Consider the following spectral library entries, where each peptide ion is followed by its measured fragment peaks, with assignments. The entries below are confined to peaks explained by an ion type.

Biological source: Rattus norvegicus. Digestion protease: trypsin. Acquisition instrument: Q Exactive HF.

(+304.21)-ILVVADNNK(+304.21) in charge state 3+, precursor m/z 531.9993
-----
MZ = 143.118 | RelativeIntensity = 22 | annotation = internal-VA-CO;
MZ = 159.076 | RelativeIntensity = 14 | annotation = internal-AD-CO;
MZ = 171.113 | RelativeIntensity = 27 | annotation = internal-VA;
MZ = 187.071 | RelativeIntensity = 28 | annotation = internal-AD;
MZ = 230.077 | RelativeIntensity = 35 | annotation = internal-DN;
MZ = 286.140 | RelativeIntensity = 24 | annotation = internal-VAD;
MZ = 301.114 | RelativeIntensity = 11 | annotation = internal-ADN;
MZ = 305.214 | RelativeIntensity = 171 | annotation = tag ion;
MZ = 331.693 | RelativeIntensity = 11 | annotation = y3-NH3²⁺;
MZ = 390.304 | RelativeIntensity = 70 | annotation = a1;
MZ = 418.298 | RelativeIntensity = 289 | annotation = b1;
MZ = 451.320 | RelativeIntensity = 220 | annotation = y1;
MZ = 503.387 | RelativeIntensity = 18 | annotation = a2;
MZ = 548.336 | RelativeIntensity = 29 | annotation = y2-NH3;
MZ = 565.363 | RelativeIntensity = 139 | annotation = y2;
MZ = 602.456 | RelativeIntensity = 73 | annotation = a3;
MZ = 630.451 | RelativeIntensity = 1000 | annotation = b3;
MZ = 662.379 | RelativeIntensity = 48 | annotation = y3-NH3;
MZ = 679.406 | RelativeIntensity = 79 | annotation = y3;
MZ = 701.523 | RelativeIntensity = 16 | annotation = a4;
MZ = 729.519 | RelativeIntensity = 264 | annotation = b4;
MZ = 777.406 | RelativeIntensity = 89 | annotation = y4-NH3;
MZ = 794.432 | RelativeIntensity = 76 | annotation = y4;
MZ = 800.556 | RelativeIntensity = 40 | annotation = b5;
MZ = 848.443 | RelativeIntensity = 75 | annotation = y5-NH3;
MZ = 865.469 | RelativeIntensity = 47 | annotation = y5;
MZ = 915.584 | RelativeIntensity = 46 | annotation = b6;
MZ = 947.513 | RelativeIntensity = 15 | annotation = y6-NH3
-----
Confidence: secure

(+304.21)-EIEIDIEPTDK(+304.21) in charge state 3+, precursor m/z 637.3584
-----
MZ = 305.215 | RelativeIntensity = 375 | annotation = tag ion;
MZ = 434.257 | RelativeIntensity = 205 | annotation = b1;
MZ = 451.320 | RelativeIntensity = 836 | annotation = y1;
MZ = 547.340 | RelativeIntensity = 247 | annotation = b2;
MZ = 566.346 | RelativeIntensity = 244 | annotation = y2;
MZ = 667.395 | RelativeIntensity = 292 | annotation = y3;
MZ = 676.383 | RelativeIntensity = 727 | annotation = b3;
MZ = 746.437 | RelativeIntensity = 109 | annotation = y4-H2O;
MZ = 764.447 | RelativeIntensity = 618 | annotation = y4;
MZ = 789.468 | RelativeIntensity = 119 | annotation = b4;
MZ = 904.495 | RelativeIntensity = 1000 | annotation = b5;
MZ = 1017.581 | RelativeIntensity = 75 | annotation = b6
-----
Confidence: secure